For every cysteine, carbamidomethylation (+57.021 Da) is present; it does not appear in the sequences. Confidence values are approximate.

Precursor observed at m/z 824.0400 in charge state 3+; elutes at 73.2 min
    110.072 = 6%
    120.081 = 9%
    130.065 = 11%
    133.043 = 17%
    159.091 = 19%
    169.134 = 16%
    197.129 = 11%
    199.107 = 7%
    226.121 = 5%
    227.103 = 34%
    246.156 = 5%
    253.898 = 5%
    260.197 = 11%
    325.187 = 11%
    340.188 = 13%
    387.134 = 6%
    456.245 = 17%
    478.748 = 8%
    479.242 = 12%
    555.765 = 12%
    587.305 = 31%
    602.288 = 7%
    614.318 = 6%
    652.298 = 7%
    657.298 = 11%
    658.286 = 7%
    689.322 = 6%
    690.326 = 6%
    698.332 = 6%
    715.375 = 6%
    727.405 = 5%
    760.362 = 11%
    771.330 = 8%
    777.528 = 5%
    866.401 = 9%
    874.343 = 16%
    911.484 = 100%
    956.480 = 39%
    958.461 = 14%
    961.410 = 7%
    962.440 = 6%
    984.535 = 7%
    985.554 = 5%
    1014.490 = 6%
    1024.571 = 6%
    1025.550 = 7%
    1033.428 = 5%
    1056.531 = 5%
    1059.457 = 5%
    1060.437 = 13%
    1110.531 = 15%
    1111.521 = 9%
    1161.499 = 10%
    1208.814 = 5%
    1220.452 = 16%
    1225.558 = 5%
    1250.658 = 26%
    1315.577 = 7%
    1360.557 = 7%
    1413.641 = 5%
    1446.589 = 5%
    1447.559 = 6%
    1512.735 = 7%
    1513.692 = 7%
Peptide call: LDSEEGDGAWCPEIPVQPDDLK (prob. 90%)
Intensity explained: 41%
Bond coverage: 6 of 21
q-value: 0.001
From protein: Discoidin domain-containing receptor 2 (Ddr2, Q62371)
Location: 63-84
Taxon: Mus musculus
Neutral mass: 2469.098 Da
Order not shown by the fragments: L1-A9, W10-C11, P12-E13, P15-Q17, P18-D20, L21-K22
Matched peaks: y8 911.484; y5 587.305; y11 1250.658; imm(W) 159.091; y8++ 456.245; imm(C(cam)) 133.043; b11 1220.452; b9 874.343; internal PEI 340.188; internal PVQ 325.187; y2 260.197; internal PVQPDD 652.298; y6-NH3 698.332; y9 1024.571; internal CPE 387.134

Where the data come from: Origin (species): Mus musculus. Sample conditions: material: primary myoblasts; genotype: floxed control (Tnf flox); time: 2 days differentiation; extract: cytoplasmic protein fraction. For digestion, trypsin was used. Spectra were recorded on Orbitrap Exploris 480 using HCD fragmentation.